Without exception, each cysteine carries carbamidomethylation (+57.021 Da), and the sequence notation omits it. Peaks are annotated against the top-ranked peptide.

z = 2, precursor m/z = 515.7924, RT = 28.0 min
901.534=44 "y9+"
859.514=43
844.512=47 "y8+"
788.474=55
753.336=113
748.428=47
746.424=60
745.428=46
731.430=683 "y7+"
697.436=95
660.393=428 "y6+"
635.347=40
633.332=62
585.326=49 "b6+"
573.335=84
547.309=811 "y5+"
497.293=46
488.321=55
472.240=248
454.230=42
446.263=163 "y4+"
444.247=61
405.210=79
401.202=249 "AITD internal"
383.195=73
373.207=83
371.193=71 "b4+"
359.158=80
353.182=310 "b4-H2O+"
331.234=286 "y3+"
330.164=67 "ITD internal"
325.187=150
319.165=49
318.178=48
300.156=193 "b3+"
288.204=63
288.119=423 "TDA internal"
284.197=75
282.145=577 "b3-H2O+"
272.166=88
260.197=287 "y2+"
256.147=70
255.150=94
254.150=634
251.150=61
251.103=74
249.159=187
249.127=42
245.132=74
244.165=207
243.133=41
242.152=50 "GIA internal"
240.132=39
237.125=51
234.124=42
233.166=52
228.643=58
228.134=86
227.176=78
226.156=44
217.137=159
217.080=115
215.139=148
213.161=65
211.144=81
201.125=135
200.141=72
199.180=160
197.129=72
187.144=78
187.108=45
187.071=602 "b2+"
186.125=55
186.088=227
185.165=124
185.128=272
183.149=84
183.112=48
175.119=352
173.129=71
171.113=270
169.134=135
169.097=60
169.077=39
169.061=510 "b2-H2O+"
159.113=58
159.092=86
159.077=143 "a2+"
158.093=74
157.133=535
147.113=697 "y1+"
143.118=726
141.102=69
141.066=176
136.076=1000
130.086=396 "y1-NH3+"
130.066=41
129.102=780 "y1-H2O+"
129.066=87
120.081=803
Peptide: EGIAITDAIK
Est. probability: 0.99
Modifications: none
Formula: C45H79N11O16
Theoretical neutral mass: 1029.5706 Da
Explained intensity: 43%
Backbone bonds with an ion: 9 of 9
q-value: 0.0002
Order taken from the database: none

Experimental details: The sample was digested using trypsin. Precursors were fragmented using HCD; instrument: Q Exactive HF.